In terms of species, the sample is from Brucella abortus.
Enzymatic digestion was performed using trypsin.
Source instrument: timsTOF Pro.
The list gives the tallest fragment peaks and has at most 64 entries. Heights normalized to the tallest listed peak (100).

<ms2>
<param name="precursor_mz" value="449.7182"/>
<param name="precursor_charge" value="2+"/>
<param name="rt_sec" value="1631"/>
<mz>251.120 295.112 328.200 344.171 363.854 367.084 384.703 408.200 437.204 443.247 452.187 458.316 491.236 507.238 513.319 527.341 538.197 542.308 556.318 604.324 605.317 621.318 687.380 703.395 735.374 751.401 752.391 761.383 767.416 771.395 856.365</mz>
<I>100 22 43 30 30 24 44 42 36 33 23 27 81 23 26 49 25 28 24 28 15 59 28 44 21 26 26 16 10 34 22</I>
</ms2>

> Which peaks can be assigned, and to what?
y4 = 491.236, b3 = 408.200, y5 = 604.324, y6 = 751.401, b2 = 295.112

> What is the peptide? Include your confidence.
M[Oxidation]FIAMNR (very strong, 99%)